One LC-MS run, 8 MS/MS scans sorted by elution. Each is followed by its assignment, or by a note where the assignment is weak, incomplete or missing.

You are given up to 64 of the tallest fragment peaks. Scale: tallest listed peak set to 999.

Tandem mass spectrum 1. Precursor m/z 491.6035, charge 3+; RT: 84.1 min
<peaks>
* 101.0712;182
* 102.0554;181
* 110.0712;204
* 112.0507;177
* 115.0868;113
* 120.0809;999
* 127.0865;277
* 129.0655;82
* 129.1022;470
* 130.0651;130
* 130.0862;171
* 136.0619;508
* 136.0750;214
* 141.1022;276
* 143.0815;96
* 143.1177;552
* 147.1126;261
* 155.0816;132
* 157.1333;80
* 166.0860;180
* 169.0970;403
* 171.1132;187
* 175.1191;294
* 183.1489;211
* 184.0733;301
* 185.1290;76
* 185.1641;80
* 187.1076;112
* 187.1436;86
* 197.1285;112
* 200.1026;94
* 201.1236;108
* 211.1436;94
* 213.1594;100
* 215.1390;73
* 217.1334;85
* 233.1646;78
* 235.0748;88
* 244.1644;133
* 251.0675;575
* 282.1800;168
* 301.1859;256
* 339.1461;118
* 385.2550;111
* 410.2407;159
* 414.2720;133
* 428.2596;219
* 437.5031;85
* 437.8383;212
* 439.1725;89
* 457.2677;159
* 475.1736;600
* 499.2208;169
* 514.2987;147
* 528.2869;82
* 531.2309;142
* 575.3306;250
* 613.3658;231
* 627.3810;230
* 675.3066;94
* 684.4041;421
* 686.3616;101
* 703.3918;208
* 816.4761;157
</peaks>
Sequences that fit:
  GLSM[Oxidation]AQALAAQLGPK isolated at M+1 | very strong, 99%
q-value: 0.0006 | Protein: Uncharacterized protein (D9Q98_008282, A0A9D4YT33) | Location: 105-119 | Stretches of unproven order: G1-L2, S3-A7, A10-Q11
Fragment matches:
<peaks>
* 101.0712;182 = imm(Q)
* 102.0554;181 = ?
* 110.0712;204 = ?
* 112.0507;177 = ?
* 115.0868;113 = ?
* 120.0809;999 = ?
* 127.0865;277 = ?
* 129.0655;82 = ?
* 129.1022;470 = y1-H2O
* 130.0651;130 = ?
* 130.0862;171 = y1-NH3
* 136.0619;508 = ?
* 136.0750;214 = ?
* 141.1022;276 = ?
* 143.0815;96 = ?
* 143.1177;552 = a2
* 147.1126;261 = y1
* 155.0816;132 = ?
* 157.1333;80 = ?
* 166.0860;180 = ?
* 169.0970;403 = ?
* 171.1132;187 = b2
* 175.1191;294 = ?
* 183.1489;211 = ?
* 184.0733;301 = ?
* 185.1290;76 = ?
* 185.1641;80 = ?
* 187.1076;112 = ?
* 187.1436;86 = ?
* 197.1285;112 = ?
* 200.1026;94 = ?
* 201.1236;108 = ?
* 211.1436;94 = ?
* 213.1594;100 = ?
* 215.1390;73 = ?
* 217.1334;85 = ?
* 233.1646;78 = ?
* 235.0748;88 = ?
* 244.1644;133 = y2
* 251.0675;575 = ?
* 282.1800;168 = ?
* 301.1859;256 = y3
* 339.1461;118 = ?
* 385.2550;111 = ?
* 410.2407;159 = ?
* 414.2720;133 = y4
* 428.2596;219 = ?
* 437.5031;85 = ?
* 437.8383;212 = ?
* 439.1725;89 = ?
* 457.2677;159 = ?
* 475.1736;600 = ?
* 499.2208;169 = ?
* 514.2987;147 = ?
* 528.2869;82 = ?
* 531.2309;142 = ?
* 575.3306;250 = ?
* 613.3658;231 = y6
* 627.3810;230 = ?
* 675.3066;94 = b7
* 684.4041;421 = y7
* 686.3616;101 = ?
* 703.3918;208 = ?
* 816.4761;157 = ?
</peaks>

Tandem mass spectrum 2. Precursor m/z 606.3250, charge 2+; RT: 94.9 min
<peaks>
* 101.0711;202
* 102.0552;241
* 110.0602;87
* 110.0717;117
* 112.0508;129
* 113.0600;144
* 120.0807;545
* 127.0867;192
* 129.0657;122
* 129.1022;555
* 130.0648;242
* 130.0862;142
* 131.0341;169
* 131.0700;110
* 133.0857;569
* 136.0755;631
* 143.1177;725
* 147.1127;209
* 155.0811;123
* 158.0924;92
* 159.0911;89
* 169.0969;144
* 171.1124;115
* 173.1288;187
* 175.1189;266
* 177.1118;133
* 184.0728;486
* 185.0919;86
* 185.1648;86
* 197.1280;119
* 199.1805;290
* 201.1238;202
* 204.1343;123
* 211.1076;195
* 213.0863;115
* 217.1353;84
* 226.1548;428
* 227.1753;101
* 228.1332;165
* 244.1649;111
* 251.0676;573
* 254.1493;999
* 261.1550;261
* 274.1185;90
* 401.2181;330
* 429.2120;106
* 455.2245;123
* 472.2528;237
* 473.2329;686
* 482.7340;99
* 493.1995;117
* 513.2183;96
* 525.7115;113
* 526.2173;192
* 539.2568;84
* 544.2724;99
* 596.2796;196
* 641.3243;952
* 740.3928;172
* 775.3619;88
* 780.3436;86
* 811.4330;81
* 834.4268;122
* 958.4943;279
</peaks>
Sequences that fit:
  [Delta:H(2)C(2)]-VQFAVPAPDGGK | strong, 90%
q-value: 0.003 | Protein: Ferredoxin thioredoxin reductase alpha chain domain-containing protein (D9Q98_006055, A0A9D4TX09) | Location: 99-110 | Stretches of unproven order: V1-Q2, P8-D9
Fragment matches:
<peaks>
* 101.0711;202 = imm(Q)
* 102.0552;241 = ?
* 110.0602;87 = ?
* 110.0717;117 = ?
* 112.0508;129 = ?
* 113.0600;144 = ?
* 120.0807;545 = imm(F)
* 127.0867;192 = ?
* 129.0657;122 = ?
* 129.1022;555 = y1-H2O
* 130.0648;242 = ?
* 130.0862;142 = y1-NH3
* 131.0341;169 = ?
* 131.0700;110 = ?
* 133.0857;569 = ?
* 136.0755;631 = ?
* 143.1177;725 = ?
* 147.1127;209 = y1
* 155.0811;123 = ?
* 158.0924;92 = ?
* 159.0911;89 = ?
* 169.0969;144 = ?
* 171.1124;115 = ?
* 173.1288;187 = ?
* 175.1189;266 = ?
* 177.1118;133 = ?
* 184.0728;486 = ?
* 185.0919;86 = ?
* 185.1648;86 = ?
* 197.1280;119 = ?
* 199.1805;290 = ?
* 201.1238;202 = ?
* 204.1343;123 = y2
* 211.1076;195 = ?
* 213.0863;115 = ?
* 217.1353;84 = ?
* 226.1548;428 = a2
* 227.1753;101 = ?
* 228.1332;165 = ?
* 244.1649;111 = ?
* 251.0676;573 = ?
* 254.1493;999 = b2
* 261.1550;261 = y3
* 274.1185;90 = ?
* 401.2181;330 = b3
* 429.2120;106 = ?
* 455.2245;123 = b4-NH3
* 472.2528;237 = b4
* 473.2329;686 = y5
* 482.7340;99 = ?
* 493.1995;117 = ?
* 513.2183;96 = ?
* 525.7115;113 = ?
* 526.2173;192 = ?
* 539.2568;84 = ?
* 544.2724;99 = y6
* 596.2796;196 = ?
* 641.3243;952 = y7
* 740.3928;172 = y8
* 775.3619;88 = ?
* 780.3436;86 = ?
* 811.4330;81 = y9
* 834.4268;122 = ?
* 958.4943;279 = y10
</peaks>

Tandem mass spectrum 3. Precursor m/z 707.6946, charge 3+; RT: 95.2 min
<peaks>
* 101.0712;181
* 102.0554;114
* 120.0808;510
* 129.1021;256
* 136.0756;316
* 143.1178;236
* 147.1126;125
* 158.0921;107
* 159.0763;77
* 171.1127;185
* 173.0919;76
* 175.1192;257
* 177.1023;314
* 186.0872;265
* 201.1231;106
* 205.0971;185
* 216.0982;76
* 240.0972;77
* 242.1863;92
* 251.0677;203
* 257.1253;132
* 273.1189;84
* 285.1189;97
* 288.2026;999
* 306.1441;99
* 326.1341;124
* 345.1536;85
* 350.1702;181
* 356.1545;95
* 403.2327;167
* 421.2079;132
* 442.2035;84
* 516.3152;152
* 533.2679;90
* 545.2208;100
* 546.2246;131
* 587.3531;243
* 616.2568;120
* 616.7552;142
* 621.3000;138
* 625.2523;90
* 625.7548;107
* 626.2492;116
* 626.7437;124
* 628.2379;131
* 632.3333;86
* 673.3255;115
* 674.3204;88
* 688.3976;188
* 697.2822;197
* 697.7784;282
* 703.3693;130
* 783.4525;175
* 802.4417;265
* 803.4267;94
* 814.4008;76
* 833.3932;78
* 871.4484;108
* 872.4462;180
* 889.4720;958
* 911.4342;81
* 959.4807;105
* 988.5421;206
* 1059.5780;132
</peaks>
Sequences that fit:
  GFTGNTIGQANAVSNTALDLR isolated at M+1 | strong, 85%
  GFTGNTIGQAN[Deamidated]AVSNTALDLR | very weak, 5%
Either deamidation, or the instrument picked a heavier isotope.
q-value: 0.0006 | Protein: Thylakoid lumenal 17.4 kDa protein, chloroplastic (D9Q98_006787, A0A9D4TIZ2) | Location: 84-104 | Stretches of unproven order: G1-F2, G4-N11
Fragment matches (first sequence):
<peaks>
* 101.0712;181 = imm(Q)
* 102.0554;114 = ?
* 120.0808;510 = imm(F)
* 129.1021;256 = ?
* 136.0756;316 = ?
* 143.1178;236 = internal IG-CO
* 147.1126;125 = ?
* 158.0921;107 = y1-NH3
* 159.0763;77 = internal TG
* 171.1127;185 = internal IG
* 173.0919;76 = internal TA
* 175.1192;257 = y1
* 177.1023;314 = a2
* 186.0872;265 = internal GQ
* 201.1231;106 = ?
* 205.0971;185 = b2
* 216.0982;76 = internal NT
* 240.0972;77 = ?
* 242.1863;92 = ?
* 251.0677;203 = ?
* 257.1253;132 = internal GQA
* 273.1189;84 = internal TGN
* 285.1189;97 = ?
* 288.2026;999 = y2
* 306.1441;99 = b3
* 326.1341;124 = ?
* 345.1536;85 = b4-H2O
* 350.1702;181 = ?
* 356.1545;95 = ?
* 403.2327;167 = y3
* 421.2079;132 = ?
* 442.2035;84 = ?
* 516.3152;152 = y4
* 533.2679;90 = ?
* 545.2208;100 = ?
* 546.2246;131 = ?
* 587.3531;243 = y5
* 616.2568;120 = ?
* 616.7552;142 = ?
* 621.3000;138 = ?
* 625.2523;90 = ?
* 625.7548;107 = ?
* 626.2492;116 = ?
* 626.7437;124 = ?
* 628.2379;131 = ?
* 632.3333;86 = ?
* 673.3255;115 = b7-H2O
* 674.3204;88 = b7-NH3
* 688.3976;188 = y6
* 697.2822;197 = ?
* 697.7784;282 = ?
* 703.3693;130 = ?
* 783.4525;175 = ?
* 802.4417;265 = y7
* 803.4267;94 = ?
* 814.4008;76 = ?
* 833.3932;78 = ?
* 871.4484;108 = ?
* 872.4462;180 = y8-NH3
* 889.4720;958 = y8
* 911.4342;81 = ?
* 959.4807;105 = ?
* 988.5421;206 = y9
* 1059.5780;132 = y10
</peaks>

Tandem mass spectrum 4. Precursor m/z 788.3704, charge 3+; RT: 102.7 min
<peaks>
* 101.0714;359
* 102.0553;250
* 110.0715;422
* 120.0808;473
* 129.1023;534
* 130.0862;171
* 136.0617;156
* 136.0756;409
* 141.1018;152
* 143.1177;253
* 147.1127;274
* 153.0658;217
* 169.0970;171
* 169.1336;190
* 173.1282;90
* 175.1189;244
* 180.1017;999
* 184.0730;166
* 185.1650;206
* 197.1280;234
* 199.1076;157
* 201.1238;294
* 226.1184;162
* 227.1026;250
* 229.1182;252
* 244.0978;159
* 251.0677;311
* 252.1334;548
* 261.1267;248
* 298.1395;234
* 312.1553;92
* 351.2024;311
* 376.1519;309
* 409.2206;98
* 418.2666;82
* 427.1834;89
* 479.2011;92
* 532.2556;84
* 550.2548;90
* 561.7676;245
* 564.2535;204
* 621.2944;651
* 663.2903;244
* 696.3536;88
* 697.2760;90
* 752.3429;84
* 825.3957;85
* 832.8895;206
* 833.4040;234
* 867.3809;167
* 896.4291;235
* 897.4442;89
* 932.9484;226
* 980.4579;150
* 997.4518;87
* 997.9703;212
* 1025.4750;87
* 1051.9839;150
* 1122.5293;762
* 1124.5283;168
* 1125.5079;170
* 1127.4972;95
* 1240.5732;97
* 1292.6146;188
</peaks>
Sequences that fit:
  LM[Oxidation]DIDSEHLGIPEAEYDATVK isolated at M+1 | strong, 90%
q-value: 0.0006 | Protein: DNA sliding clamp PCNA (D9Q98_008292, A0A9D4TGG8) | Location: 118-138 | Stretches of unproven order: L1-M2, I4-H8, L9-G10, Y16-D17, A18-V20
Fragment matches:
<peaks>
* 101.0714;359 = ?
* 102.0553;250 = imm(E)
* 110.0715;422 = imm(H)
* 120.0808;473 = ?
* 129.1023;534 = y1-H2O
* 130.0862;171 = y1-NH3
* 136.0617;156 = ?
* 136.0756;409 = imm(Y)
* 141.1018;152 = ?
* 143.1177;253 = ?
* 147.1127;274 = y1
* 153.0658;217 = ?
* 169.0970;171 = ?
* 169.1336;190 = ?
* 173.1282;90 = ?
* 175.1189;244 = ?
* 180.1017;999 = ?
* 184.0730;166 = ?
* 185.1650;206 = ?
* 197.1280;234 = b2-CH4SO
* 199.1076;157 = ?
* 201.1238;294 = y4-NH3++
* 226.1184;162 = ?
* 227.1026;250 = ?
* 229.1182;252 = ?
* 244.0978;159 = ?
* 251.0677;311 = ?
* 252.1334;548 = ?
* 261.1267;248 = b2
* 298.1395;234 = internal PEA
* 312.1553;92 = b3-CH4SO
* 351.2024;311 = ?
* 376.1519;309 = b3
* 409.2206;98 = ?
* 418.2666;82 = y4
* 427.1834;89 = internal PEAE
* 479.2011;92 = b8++
* 532.2556;84 = ?
* 550.2548;90 = ?
* 561.7676;245 = y10++
* 564.2535;204 = b10++
* 621.2944;651 = ?
* 663.2903;244 = ?
* 696.3536;88 = y6
* 697.2760;90 = ?
* 752.3429;84 = ?
* 825.3957;85 = y7
* 832.8895;206 = ?
* 833.4040;234 = ?
* 867.3809;167 = ?
* 896.4291;235 = y8
* 897.4442;89 = ?
* 932.9484;226 = ?
* 980.4579;150 = ?
* 997.4518;87 = ?
* 997.9703;212 = ?
* 1025.4750;87 = y9
* 1051.9839;150 = ?
* 1122.5293;762 = y10
* 1124.5283;168 = ?
* 1125.5079;170 = ?
* 1127.4972;95 = b10
* 1240.5732;97 = b11
* 1292.6146;188 = ?
</peaks>

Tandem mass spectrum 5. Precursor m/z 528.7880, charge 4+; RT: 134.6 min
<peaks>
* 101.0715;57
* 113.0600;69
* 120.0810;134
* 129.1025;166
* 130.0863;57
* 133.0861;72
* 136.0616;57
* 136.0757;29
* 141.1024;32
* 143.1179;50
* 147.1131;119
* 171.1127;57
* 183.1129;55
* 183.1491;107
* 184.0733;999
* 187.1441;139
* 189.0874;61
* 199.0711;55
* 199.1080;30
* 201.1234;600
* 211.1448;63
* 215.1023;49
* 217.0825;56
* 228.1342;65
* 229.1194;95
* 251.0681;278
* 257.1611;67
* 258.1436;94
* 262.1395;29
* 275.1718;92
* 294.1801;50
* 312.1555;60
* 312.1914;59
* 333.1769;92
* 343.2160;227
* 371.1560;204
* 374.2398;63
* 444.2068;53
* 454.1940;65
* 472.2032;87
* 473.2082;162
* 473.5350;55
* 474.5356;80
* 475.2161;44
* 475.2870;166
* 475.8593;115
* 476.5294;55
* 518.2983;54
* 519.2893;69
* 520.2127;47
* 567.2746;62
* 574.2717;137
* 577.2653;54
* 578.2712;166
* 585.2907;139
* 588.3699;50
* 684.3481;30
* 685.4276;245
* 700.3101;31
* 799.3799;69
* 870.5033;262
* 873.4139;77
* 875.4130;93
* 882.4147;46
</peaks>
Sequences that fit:
  DLPTGDTLVDTLGGAPLTVQK isolated at M+1 | strong, 90%
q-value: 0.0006 | Protein: FAS1 domain-containing protein (D9Q98_005864, A0A9D4TXN0) | Location: 330-350 | Stretches of unproven order: D1-L2, P3-T7, L8-L12, G13-A15
Fragment matches:
<peaks>
* 101.0715;57 = imm(Q)
* 113.0600;69 = ?
* 120.0810;134 = ?
* 129.1025;166 = y1-H2O
* 130.0863;57 = y1-NH3
* 133.0861;72 = ?
* 136.0616;57 = ?
* 136.0757;29 = ?
* 141.1024;32 = ?
* 143.1179;50 = ?
* 147.1131;119 = y1
* 171.1127;57 = ?
* 183.1129;55 = ?
* 183.1491;107 = ?
* 184.0733;999 = ?
* 187.1441;139 = ?
* 189.0874;61 = ?
* 199.0711;55 = ?
* 199.1080;30 = ?
* 201.1234;600 = a2
* 211.1448;63 = ?
* 215.1023;49 = ?
* 217.0825;56 = ?
* 228.1342;65 = internal LGG
* 229.1194;95 = b2
* 251.0681;278 = ?
* 257.1611;67 = y2-H2O
* 258.1436;94 = y2-NH3
* 262.1395;29 = ?
* 275.1718;92 = y2
* 294.1801;50 = internal LPT-H2O
* 312.1555;60 = ?
* 312.1914;59 = internal LPT
* 333.1769;92 = ?
* 343.2160;227 = y6++
* 371.1560;204 = internal PTGD
* 374.2398;63 = y3
* 444.2068;53 = ?
* 454.1940;65 = ?
* 472.2032;87 = internal PTGDT
* 473.2082;162 = ?
* 473.5350;55 = ?
* 474.5356;80 = ?
* 475.2161;44 = ?
* 475.2870;166 = y4
* 475.8593;115 = ?
* 476.5294;55 = ?
* 518.2983;54 = ?
* 519.2893;69 = ?
* 520.2127;47 = ?
* 567.2746;62 = ?
* 574.2717;137 = ?
* 577.2653;54 = ?
* 578.2712;166 = ?
* 585.2907;139 = internal PTGDTL
* 588.3699;50 = y5
* 684.3481;30 = ?
* 685.4276;245 = y6
* 700.3101;31 = b7
* 799.3799;69 = ?
* 870.5033;262 = y9
* 873.4139;77 = ?
* 875.4130;93 = ?
* 882.4147;46 = ?
</peaks>

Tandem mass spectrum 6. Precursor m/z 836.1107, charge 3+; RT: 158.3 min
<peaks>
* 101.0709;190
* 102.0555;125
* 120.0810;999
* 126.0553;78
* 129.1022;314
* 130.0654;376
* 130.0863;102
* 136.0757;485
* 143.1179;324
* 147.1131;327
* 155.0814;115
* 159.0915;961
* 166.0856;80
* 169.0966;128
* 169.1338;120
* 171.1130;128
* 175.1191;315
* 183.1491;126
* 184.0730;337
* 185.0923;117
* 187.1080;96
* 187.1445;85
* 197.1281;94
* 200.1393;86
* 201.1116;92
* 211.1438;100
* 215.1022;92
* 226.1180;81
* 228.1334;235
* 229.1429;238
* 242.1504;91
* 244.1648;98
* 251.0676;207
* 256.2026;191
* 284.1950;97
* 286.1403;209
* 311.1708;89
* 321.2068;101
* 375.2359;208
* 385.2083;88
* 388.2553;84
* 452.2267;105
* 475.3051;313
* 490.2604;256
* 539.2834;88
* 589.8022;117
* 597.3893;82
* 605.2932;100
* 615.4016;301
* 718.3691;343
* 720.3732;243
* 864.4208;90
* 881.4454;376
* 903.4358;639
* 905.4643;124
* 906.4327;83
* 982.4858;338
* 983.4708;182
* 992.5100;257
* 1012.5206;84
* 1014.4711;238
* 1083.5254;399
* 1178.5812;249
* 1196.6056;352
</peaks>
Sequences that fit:
  IPVNNVQASSWLLTTYLDDSLR isolated at M+1 | moderate, 75%
  IPVNN[Deamidated]VQASSWLLTTYLDDSLR | very weak, 10%
  IPVN[Deamidated]NVQASSWLLTTYLDDSLR | very weak, 5%
Either deamidation, or the instrument picked a heavier isotope.
Protein: Plastid lipid-associated protein/fibrillin conserved domain-containing protein (D9Q98_002013, A0A9D4TVE6) | Location: 250-271
Fragment matches (first sequence):
<peaks>
* 101.0709;190 = imm(Q)
* 102.0555;125 = ?
* 120.0810;999 = ?
* 126.0553;78 = ?
* 129.1022;314 = ?
* 130.0654;376 = ?
* 130.0863;102 = ?
* 136.0757;485 = imm(Y)
* 143.1179;324 = ?
* 147.1131;327 = ?
* 155.0814;115 = ?
* 159.0915;961 = imm(W)
* 166.0856;80 = ?
* 169.0966;128 = ?
* 169.1338;120 = ?
* 171.1130;128 = ?
* 175.1191;315 = y1
* 183.1491;126 = a2
* 184.0730;337 = ?
* 185.0923;117 = ?
* 187.1080;96 = ?
* 187.1445;85 = ?
* 197.1281;94 = ?
* 200.1393;86 = ?
* 201.1116;92 = ?
* 211.1438;100 = b2
* 215.1022;92 = ?
* 226.1180;81 = ?
* 228.1334;235 = ?
* 229.1429;238 = ?
* 242.1504;91 = ?
* 244.1648;98 = ?
* 251.0676;207 = ?
* 256.2026;191 = ?
* 284.1950;97 = ?
* 286.1403;209 = ?
* 311.1708;89 = internal PVN
* 321.2068;101 = ?
* 375.2359;208 = y3
* 385.2083;88 = ?
* 388.2553;84 = ?
* 452.2267;105 = ?
* 475.3051;313 = ?
* 490.2604;256 = y4
* 539.2834;88 = ?
* 589.8022;117 = y10-H2O++
* 597.3893;82 = ?
* 605.2932;100 = y5
* 615.4016;301 = ?
* 718.3691;343 = y6
* 720.3732;243 = ?
* 864.4208;90 = y7-NH3
* 881.4454;376 = y7
* 903.4358;639 = ?
* 905.4643;124 = ?
* 906.4327;83 = ?
* 982.4858;338 = y8
* 983.4708;182 = ?
* 992.5100;257 = b10-H2O
* 1012.5206;84 = ?
* 1014.4711;238 = ?
* 1083.5254;399 = y9
* 1178.5812;249 = b11-H2O
* 1196.6056;352 = b11
</peaks>

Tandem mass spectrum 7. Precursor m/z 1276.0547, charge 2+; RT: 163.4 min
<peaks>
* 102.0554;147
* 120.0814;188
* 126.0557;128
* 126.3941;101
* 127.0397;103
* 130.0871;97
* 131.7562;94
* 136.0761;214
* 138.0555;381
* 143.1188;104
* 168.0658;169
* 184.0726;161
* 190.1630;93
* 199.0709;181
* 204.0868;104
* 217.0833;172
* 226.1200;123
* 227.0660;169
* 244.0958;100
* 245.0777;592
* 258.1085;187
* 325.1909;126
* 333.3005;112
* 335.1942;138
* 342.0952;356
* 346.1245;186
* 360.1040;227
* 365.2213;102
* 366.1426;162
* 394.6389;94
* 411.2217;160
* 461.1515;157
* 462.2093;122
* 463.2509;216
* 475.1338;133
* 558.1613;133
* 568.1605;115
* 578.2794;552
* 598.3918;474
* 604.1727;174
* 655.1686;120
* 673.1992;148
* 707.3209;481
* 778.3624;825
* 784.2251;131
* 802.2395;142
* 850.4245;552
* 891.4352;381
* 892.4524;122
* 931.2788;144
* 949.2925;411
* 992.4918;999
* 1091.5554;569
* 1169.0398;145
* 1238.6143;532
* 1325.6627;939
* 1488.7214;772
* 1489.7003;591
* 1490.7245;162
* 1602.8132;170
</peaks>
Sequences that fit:
  EDDEDSEELYSFVTLAEDQSTK isolated at M+1 | very strong, 99%
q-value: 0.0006 | Protein: 60S ribosomal protein L31 (D9Q98_007627, A0A9D4TMF0) | Location: 83-104 | Stretches of unproven order: E1-D2, E4-D5, S6-E8, S20-K22
Fragment matches:
<peaks>
* 102.0554;147 = a1
* 120.0814;188 = imm(F)
* 126.0557;128 = ?
* 126.3941;101 = ?
* 127.0397;103 = ?
* 130.0871;97 = y1-NH3
* 131.7562;94 = ?
* 136.0761;214 = imm(Y)
* 138.0555;381 = ?
* 143.1188;104 = ?
* 168.0658;169 = ?
* 184.0726;161 = ?
* 190.1630;93 = ?
* 199.0709;181 = ?
* 204.0868;104 = ?
* 217.0833;172 = a2
* 226.1200;123 = ?
* 227.0660;169 = b2-H2O
* 244.0958;100 = ?
* 245.0777;592 = b2
* 258.1085;187 = ?
* 325.1909;126 = ?
* 333.3005;112 = ?
* 335.1942;138 = y3
* 342.0952;356 = b3-H2O
* 346.1245;186 = internal SEE
* 360.1040;227 = b3
* 365.2213;102 = ?
* 366.1426;162 = ?
* 394.6389;94 = ?
* 411.2217;160 = ?
* 461.1515;157 = internal EDSE
* 462.2093;122 = ?
* 463.2509;216 = y4
* 475.1338;133 = internal DDED
* 558.1613;133 = ?
* 568.1605;115 = ?
* 578.2794;552 = y5
* 598.3918;474 = ?
* 604.1727;174 = b5
* 655.1686;120 = ?
* 673.1992;148 = b6-H2O
* 707.3209;481 = y6
* 778.3624;825 = y7
* 784.2251;131 = ?
* 802.2395;142 = b7-H2O
* 850.4245;552 = ?
* 891.4352;381 = y8
* 892.4524;122 = ?
* 931.2788;144 = b8-H2O
* 949.2925;411 = b8
* 992.4918;999 = y9
* 1091.5554;569 = y10
* 1169.0398;145 = ?
* 1238.6143;532 = y11
* 1325.6627;939 = y12
* 1488.7214;772 = y13
* 1489.7003;591 = ?
* 1490.7245;162 = ?
* 1602.8132;170 = ?
</peaks>

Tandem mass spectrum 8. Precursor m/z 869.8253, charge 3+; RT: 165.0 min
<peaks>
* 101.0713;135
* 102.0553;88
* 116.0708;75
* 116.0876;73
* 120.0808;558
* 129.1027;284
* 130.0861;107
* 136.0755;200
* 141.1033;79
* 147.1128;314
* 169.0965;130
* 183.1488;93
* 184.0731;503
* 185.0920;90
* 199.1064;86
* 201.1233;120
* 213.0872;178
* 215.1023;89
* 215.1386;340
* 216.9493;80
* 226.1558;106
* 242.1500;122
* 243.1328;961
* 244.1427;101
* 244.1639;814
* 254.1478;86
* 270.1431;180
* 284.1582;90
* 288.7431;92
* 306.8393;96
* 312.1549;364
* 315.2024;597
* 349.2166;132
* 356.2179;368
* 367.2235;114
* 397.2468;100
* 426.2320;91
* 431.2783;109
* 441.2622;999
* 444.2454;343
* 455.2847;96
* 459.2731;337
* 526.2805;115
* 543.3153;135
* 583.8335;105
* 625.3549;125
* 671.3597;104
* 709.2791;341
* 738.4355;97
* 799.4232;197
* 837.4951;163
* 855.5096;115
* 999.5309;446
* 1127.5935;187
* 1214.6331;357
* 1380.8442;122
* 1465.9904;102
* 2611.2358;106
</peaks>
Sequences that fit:
  LELLSTVVPDVLLSQSLQQVEAPK isolated at M+1 | very strong, 99%
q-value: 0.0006 | Protein: Transaldolase (D9Q98_003918, A0A9D4TRB4) | Location: 69-92 | Stretches of unproven order: L1-E2, L4-V8, P9-L13, S16-L17
Fragment matches:
<peaks>
* 101.0713;135 = imm(Q)
* 102.0553;88 = imm(E)
* 116.0708;75 = ?
* 116.0876;73 = ?
* 120.0808;558 = ?
* 129.1027;284 = y1-H2O
* 130.0861;107 = y1-NH3
* 136.0755;200 = ?
* 141.1033;79 = internal AP-CO
* 147.1128;314 = y1
* 169.0965;130 = internal AP
* 183.1488;93 = ?
* 184.0731;503 = ?
* 185.0920;90 = internal PD-CO
* 199.1064;86 = ?
* 201.1233;120 = internal LS
* 213.0872;178 = internal PD
* 215.1023;89 = internal DV
* 215.1386;340 = a2
* 216.9493;80 = ?
* 226.1558;106 = y2-H2O
* 242.1500;122 = internal LQ
* 243.1328;961 = b2
* 244.1427;101 = ?
* 244.1639;814 = y2
* 254.1478;86 = ?
* 270.1431;180 = ?
* 284.1582;90 = ?
* 288.7431;92 = ?
* 306.8393;96 = ?
* 312.1549;364 = internal VPD
* 315.2024;597 = y3
* 349.2166;132 = ?
* 356.2179;368 = b3
* 367.2235;114 = ?
* 397.2468;100 = ?
* 426.2320;91 = y4-H2O
* 431.2783;109 = ?
* 441.2622;999 = ?
* 444.2454;343 = y4
* 455.2847;96 = ?
* 459.2731;337 = ?
* 526.2805;115 = y5-NH3
* 543.3153;135 = y5
* 583.8335;105 = ?
* 625.3549;125 = internal PDVLLS
* 671.3597;104 = y6
* 709.2791;341 = ?
* 738.4355;97 = b7-H2O
* 799.4232;197 = y7
* 837.4951;163 = b8-H2O
* 855.5096;115 = b8
* 999.5309;446 = y9
* 1127.5935;187 = y10
* 1214.6331;357 = y11
* 1380.8442;122 = ?
* 1465.9904;102 = ?
* 2611.2358;106 = ?
</peaks>

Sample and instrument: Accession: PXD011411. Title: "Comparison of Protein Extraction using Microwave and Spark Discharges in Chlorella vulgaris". Organism(s): Chlorella vulgaris. The study compares protein extraction from the green alga Chlorella vulgaris by classical microwave treatment and by a self-developed spark discharge (plasma), and looks at protein modifications to judge which method is gentler. Proteins were recovered from the supernatant and the pellet, processed either directly after treatment or after 2 h incubation on ice. The peptides come from proteins digested with trypsin. Instrument: Q Exactive (fragmentation by HCD).